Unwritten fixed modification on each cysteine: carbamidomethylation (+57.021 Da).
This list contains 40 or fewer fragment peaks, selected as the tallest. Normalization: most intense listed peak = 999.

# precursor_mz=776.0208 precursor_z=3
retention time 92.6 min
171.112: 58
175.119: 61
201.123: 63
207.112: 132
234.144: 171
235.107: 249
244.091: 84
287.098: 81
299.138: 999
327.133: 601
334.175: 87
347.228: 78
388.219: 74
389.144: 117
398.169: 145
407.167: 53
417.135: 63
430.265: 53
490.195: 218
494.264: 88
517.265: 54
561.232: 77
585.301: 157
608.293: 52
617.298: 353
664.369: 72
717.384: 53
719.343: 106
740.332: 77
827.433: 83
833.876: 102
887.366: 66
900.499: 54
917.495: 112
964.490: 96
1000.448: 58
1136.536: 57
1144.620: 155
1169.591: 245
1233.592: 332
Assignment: YYYAVNDGFPGDHYAVM(ox)ISK (very strong)
Mods: oxidation on M17
Chemical formula: C108H148N24O32S
Error: -0.3 ppm
Order not fixed by the main ion series: N6-D7, G8-F9, G11-D12, A15-V16, S19-K20
Peak annotations:
234.144 y2
347.228 y3
494.264 y4
664.369 y6
827.433 y7
964.490 y8
1136.536 y10
1233.592 y11
617.298 y11²⁺
719.343 y13²⁺
833.876 y15²⁺
327.133 b2
490.195 b3
561.232 b4
430.265 y4-CH4SO
1169.591 y11-CH4SO
585.301 y11-CH4SO²⁺
608.293 y11-H2O²⁺
299.138 a2
171.112 internal-AV
201.123 internal-IS
207.112 internal-YA-CO
235.107 internal-YA
287.098 internal-NDG
334.175 internal-YAV
398.169 internal-YYA
407.167 internal-PGDH

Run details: Digestion was done with trypsin. Acquisition details: instrument Q Exactive Plus, fragmentation HCD.